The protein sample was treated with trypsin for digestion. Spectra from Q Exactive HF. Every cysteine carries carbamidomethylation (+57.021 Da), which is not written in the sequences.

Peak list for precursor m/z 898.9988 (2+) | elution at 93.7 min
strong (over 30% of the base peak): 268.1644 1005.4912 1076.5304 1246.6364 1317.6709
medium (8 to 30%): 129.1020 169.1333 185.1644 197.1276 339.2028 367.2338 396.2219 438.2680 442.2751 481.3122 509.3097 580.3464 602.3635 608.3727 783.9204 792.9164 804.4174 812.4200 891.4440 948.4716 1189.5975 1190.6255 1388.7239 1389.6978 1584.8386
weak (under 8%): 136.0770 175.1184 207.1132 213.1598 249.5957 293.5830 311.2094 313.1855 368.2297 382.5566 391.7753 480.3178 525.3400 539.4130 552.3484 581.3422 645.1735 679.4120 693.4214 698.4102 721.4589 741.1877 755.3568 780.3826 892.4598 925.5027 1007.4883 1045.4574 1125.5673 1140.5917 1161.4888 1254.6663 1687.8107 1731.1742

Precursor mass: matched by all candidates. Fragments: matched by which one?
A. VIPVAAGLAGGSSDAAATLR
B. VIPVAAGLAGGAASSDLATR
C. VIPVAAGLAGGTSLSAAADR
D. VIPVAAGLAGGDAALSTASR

Final answer: A, VIPVAAGLAGGSSDAAATLR.

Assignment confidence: confident
Matched peaks:
- 169.1333: int(PV-CO)
- 175.1184: y1
- 185.1644: a2
- 197.1276: int(PV)
- 213.1598: b2
- 268.1644: int(PVA)
- 313.1855: int(AAGL)
- 339.2028: int(PVAA)
- 396.2219: int(PVAAG)
- 442.2751: y4-H2O
- 480.3178: b5
- 509.3097: int(PVAAGL)
- 602.3635: y6
- 608.3727: b7
- 721.4589: b8
- 783.9204: y18-H2O^2
- 792.9164: y18^2
- 804.4174: y8
- 891.4440: y9
- 948.4716: y10
- 1005.4912: y11
- 1076.5304: y12
- 1189.5975: y13
- 1246.6364: y14
- 1317.6709: y15
- 1388.7239: y16
- 1584.8386: y18